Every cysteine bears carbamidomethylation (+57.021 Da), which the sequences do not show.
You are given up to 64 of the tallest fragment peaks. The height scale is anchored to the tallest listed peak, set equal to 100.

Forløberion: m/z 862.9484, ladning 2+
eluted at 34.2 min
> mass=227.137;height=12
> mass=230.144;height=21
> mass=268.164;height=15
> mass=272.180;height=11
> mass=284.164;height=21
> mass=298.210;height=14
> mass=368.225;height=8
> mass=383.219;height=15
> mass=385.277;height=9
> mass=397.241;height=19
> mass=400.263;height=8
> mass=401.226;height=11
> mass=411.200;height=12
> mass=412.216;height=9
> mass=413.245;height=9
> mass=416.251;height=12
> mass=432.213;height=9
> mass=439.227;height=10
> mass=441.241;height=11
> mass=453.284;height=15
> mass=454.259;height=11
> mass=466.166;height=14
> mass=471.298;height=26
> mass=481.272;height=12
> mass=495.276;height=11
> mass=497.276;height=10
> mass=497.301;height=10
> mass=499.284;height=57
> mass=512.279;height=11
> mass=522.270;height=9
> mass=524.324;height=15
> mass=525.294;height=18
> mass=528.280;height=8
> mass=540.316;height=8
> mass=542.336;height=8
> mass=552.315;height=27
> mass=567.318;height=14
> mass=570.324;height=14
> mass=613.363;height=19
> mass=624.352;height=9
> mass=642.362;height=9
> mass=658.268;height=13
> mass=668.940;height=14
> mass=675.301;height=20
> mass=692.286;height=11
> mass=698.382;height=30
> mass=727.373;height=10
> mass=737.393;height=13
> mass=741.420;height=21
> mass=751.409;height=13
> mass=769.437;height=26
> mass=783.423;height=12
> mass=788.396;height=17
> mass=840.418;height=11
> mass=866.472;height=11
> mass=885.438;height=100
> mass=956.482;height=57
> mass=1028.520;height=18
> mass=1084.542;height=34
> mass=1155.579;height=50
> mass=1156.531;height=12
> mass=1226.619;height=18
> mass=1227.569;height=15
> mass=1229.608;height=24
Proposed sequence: TGVAGLAAGAAPLGADQER (prob. 0.99)
Error: -1.8 ppm; Share of listed intensity explained: 43%; Backbone bonds with an ion: 9 of 18; From protein: histidine kinase (kdpD, A0A0H3C8H5); Location: 608-626; Observed mass: 1723.882 Da
Peak assignments: int(PLG) (268.164), y3 (432.213), b6-H2O (481.272), b6 (499.284), b7-H2O (552.315), b7 (570.324), y6-NH3 (658.268), y6 (675.301), b9 (698.382), b10-H2O (751.409), y7 (788.396), y8 (885.438), y9 (956.482), y11 (1084.542), y12 (1155.579), y13 (1226.619)

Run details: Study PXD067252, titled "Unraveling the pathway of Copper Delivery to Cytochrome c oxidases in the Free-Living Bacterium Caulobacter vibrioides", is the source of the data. organism=Caulobacter vibrioides NA1000. Sample conditions: strain: NA1000; material: whole cells. Protein digestion was performed with trypsin. Spectra were acquired on timsTOF Pro.